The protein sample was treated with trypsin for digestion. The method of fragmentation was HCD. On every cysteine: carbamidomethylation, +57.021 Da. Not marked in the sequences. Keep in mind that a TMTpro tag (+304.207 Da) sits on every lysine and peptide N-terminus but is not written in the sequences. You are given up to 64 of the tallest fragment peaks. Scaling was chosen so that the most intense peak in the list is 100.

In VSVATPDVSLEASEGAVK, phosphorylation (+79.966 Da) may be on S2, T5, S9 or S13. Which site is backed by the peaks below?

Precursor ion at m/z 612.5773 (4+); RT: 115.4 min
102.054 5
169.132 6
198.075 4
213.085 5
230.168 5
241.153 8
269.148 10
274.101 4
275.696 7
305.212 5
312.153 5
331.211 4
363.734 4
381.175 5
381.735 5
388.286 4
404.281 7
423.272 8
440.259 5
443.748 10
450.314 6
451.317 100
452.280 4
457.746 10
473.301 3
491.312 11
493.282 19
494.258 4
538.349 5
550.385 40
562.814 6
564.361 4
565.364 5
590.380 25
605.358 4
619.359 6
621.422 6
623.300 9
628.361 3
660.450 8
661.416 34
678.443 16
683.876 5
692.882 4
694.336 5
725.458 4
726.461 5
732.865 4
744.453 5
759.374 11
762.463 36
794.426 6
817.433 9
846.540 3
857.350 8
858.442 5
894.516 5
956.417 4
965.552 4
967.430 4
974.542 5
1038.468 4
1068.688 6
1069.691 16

The peptide is VSVATPDVS(+79.97)LEASEGAVK, with the modification on S9. The evidence from b5 at 762.463 and b7 at 974.542 fits S9 and not T5. The observation of y6 at 894.516 and y7 at 965.552 is consistent with S9 and inconsistent with S13. The observation of b2 at 491.312, b3 at 590.380 and b5 at 762.463 is consistent with S9 and inconsistent with S2.

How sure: 99%
Peak identities: [(451.32, "y1"), (550.39, "y2"), (275.70, "y2²⁺"), (621.42, "y3"), (678.44, "y4"), (894.52, "y6"), (965.55, "y7"), (404.28, "b1"), (491.31, "b2"), (590.38, "b3"), (661.42, "b4"), (762.46, "b5"), (974.54, "b7"), (331.21, "y4-NH3²⁺"), (794.43, "y13-H3PO4²⁺"), (473.30, "b2-H2O"), (744.45, "b5-H2O"), (213.09, "PD internal"), (274.10, "SEG internal"), (312.15, "PDV internal"), (102.05, "imm. E"), (305.21, "tag ion")]